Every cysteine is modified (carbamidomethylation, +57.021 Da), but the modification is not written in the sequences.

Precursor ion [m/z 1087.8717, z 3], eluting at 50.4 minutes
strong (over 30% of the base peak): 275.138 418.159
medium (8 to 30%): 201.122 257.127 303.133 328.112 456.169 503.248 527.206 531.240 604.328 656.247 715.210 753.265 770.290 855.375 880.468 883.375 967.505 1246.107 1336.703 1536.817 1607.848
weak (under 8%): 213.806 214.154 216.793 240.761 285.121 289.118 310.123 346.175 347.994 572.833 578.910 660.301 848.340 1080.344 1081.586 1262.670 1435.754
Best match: (+26.02)-EFDIQIPDDQAENIATVGQAISYIEEAKK
Estimated confidence: 0.40
Other contenders: another sequence or form 0.60
Measured neutral mass: 3260.593 Da
Assignments: 201.122 internal TV; 275.138 a2; 285.121 b2-18; 303.133 b2; 328.112 internal PDD; 418.159 b3; 456.169 internal PDDQ; 503.248 a4; 527.206 internal PDDQA; 531.240 b4; 604.328 y5; 656.247 internal PDDQAE; 880.468 y7; 967.505 y8; 1262.670 y11-17; 1336.703 y12; 1435.754 y13; 1536.817 y14; 1607.848 y15

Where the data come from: The origin of the sample is Flavobacterium johnsoniae UW101. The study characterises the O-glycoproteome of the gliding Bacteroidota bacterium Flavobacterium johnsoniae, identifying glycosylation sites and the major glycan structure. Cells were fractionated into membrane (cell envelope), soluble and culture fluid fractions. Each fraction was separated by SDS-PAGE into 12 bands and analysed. Experimental condition: strain: UW101; material: soluble fraction; extract: SDS-PAGE gel bands, trypsin digest. Proteolysis: trypsin. Analysis was carried out on Orbitrap Fusion Lumos.